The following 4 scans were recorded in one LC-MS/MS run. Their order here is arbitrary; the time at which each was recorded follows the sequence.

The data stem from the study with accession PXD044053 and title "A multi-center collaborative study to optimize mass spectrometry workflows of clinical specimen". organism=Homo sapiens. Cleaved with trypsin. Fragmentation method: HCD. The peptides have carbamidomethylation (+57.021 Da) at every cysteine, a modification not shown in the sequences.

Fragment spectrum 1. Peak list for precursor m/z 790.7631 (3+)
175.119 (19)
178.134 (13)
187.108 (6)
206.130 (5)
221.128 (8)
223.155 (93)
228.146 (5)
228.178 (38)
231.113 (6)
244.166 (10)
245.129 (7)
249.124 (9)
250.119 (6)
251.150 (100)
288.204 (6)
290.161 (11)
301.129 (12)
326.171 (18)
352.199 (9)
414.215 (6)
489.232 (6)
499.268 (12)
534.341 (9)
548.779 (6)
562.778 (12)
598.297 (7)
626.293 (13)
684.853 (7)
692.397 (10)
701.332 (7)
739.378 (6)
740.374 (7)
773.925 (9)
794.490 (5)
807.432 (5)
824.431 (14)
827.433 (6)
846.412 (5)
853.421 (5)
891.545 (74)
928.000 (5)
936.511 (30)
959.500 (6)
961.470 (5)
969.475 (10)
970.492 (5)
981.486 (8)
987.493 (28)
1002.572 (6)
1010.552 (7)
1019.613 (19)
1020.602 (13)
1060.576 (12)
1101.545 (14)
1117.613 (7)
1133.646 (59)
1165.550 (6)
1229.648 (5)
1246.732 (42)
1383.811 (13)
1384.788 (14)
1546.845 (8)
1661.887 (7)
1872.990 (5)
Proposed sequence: HLTFPLDYHLNQPFIFVLR
P(correct): 0.99
Could also be: none
Annotation:
175.12	y1
221.13	int(TF-28)
223.16	a2
231.11	int(TF-18)
245.13	int(FP)
249.12	int(TF)
251.15	b2
288.20	y2
301.13	int(YH)
326.17	int(PLD)
352.20	b3
414.22	int(YHL)
489.23	int(PLDY)
499.27	b4
534.34	y4
562.78	b9(2+)
626.29	int(PLDYH)
692.40	y11(2+)
739.38	int(PLDYHL)
740.37	b12(2+)
773.93	y12(2+)
794.49	y6
824.43	b7
853.42	b14-18(2+)
891.55	y7
928.00	y15-17(2+)
936.51	y15(2+)
959.50	a8
969.48	b8-18
987.49	b8
1002.57	y8-17
1019.61	y8
1060.58	y17(2+)
1133.65	y9
1246.73	y10
1383.81	y11
1546.85	y12
1661.89	y13
Elution time: 68.9 minutes

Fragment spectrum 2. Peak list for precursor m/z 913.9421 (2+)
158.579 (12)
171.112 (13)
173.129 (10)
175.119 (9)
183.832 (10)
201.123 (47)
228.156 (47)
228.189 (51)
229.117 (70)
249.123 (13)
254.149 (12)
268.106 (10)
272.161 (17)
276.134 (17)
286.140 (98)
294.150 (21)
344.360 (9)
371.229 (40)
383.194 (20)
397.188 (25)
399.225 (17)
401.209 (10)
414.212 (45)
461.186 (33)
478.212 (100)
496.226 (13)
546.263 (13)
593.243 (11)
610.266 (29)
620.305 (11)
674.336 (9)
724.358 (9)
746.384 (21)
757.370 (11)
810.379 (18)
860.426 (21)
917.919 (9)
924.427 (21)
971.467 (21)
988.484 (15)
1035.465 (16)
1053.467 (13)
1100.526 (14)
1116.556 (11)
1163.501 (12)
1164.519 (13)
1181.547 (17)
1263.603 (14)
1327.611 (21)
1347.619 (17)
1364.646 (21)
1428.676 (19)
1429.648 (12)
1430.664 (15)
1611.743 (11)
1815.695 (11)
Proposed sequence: VEGLTFQQNSLNW[Oxidation]M[Oxidation]K
P(correct): 0.90
Could also be: none
Annotation:
201.12	a2
229.12	b2
254.15	int(GLT-18)
272.16	int(GLT)
286.14	b3
294.15	y2
371.23	a4
399.23	b4
478.21	y3-18
496.23	y3
593.24	y4-17
610.27	y4
746.38	y6-64
810.38	y6
860.43	y7-64
924.43	y7
988.48	y8-64
1035.47	y8-17
1163.50	y9-17
1327.61	y10
1428.68	y11
Elution time: 51.2 minutes

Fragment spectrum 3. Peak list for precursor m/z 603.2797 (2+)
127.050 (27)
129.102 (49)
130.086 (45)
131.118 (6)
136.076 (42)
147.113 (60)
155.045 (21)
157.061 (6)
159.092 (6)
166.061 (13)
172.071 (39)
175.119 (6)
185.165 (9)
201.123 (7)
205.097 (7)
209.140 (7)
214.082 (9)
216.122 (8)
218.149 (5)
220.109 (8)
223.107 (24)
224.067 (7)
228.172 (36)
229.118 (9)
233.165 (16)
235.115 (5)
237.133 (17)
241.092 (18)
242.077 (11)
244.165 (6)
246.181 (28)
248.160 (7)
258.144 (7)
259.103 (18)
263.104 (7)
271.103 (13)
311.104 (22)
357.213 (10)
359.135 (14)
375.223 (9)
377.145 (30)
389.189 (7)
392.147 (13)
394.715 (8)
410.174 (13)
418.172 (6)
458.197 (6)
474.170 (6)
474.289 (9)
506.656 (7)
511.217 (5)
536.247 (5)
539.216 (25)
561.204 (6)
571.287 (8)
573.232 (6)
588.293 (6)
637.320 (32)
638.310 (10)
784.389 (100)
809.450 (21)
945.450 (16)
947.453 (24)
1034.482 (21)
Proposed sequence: GNSYFM[Dioxidation]VEVK
P(correct): 0.90
Could also be: none
Annotation:
129.10	y1-18
130.09	y1-17
136.08	immonium Y
147.11	y1
155.05	b2-17
172.07	b2
201.12	int(VE-28)
228.17	y2-18
229.12	int(VE)
241.09	b3-18
242.08	b3-17
246.18	y2
259.10	b3
263.10	int(M[Dioxidation]V)
311.10	int(FM[Dioxidation])
357.21	y3-18
375.22	y3
392.15	int(M[Dioxidation]VE)
410.17	int(FM[Dioxidation]V)
474.17	int(YFM[Dioxidation])
474.29	y4
539.22	int(FM[Dioxidation]VE)
561.20	int(SYFM[Dioxidation])
573.23	int(YFM[Dioxidation]V)
637.32	y5
784.39	y6
947.45	y7
1034.48	y8
Elution time: 47.8 minutes

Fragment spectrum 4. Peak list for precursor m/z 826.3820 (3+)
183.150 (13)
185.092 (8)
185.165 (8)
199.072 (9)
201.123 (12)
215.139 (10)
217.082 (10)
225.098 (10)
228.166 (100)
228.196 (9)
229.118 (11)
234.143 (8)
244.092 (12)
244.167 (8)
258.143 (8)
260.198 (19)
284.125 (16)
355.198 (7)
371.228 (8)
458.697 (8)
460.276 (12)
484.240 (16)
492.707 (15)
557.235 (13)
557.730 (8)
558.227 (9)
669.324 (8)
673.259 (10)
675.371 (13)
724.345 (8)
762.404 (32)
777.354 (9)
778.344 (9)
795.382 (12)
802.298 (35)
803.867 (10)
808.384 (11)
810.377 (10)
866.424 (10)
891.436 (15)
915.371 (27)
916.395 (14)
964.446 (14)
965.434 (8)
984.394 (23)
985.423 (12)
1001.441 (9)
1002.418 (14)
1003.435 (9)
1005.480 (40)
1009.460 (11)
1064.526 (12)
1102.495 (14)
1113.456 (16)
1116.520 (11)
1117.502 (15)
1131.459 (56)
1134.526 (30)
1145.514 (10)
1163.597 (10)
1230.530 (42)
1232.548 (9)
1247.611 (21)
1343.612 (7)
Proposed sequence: HSGFEDELSEVLENQ[Deamidated]SSQAELK
P(correct): 0.95
Could also be: HSGFEDELSEVLEN[Deamidated]QSSQAELK 0.05
The site of the modification is ambiguous.
Annotation (top candidate):
199.07	int(SE-18)
201.12	int(LS)
217.08	int(SE)
225.10	b2
229.12	int(EV)
244.09	int(EN)
260.20	y2
371.23	y3-18
460.28	y4
492.71	b9-18(2+)
557.24	b10-18(2+)
558.23	b5
673.26	b6
675.37	y6
762.40	y7
802.30	b7
891.44	y8
915.37	b8
984.39	b9-18
1002.42	b9
1005.48	y9
1113.46	b10-18
1116.52	y10-18
1117.50	y10-17
1131.46	b10
1134.53	y10
1230.53	b11
1247.61	y11
1343.61	b12
Elution time: 64.1 minutes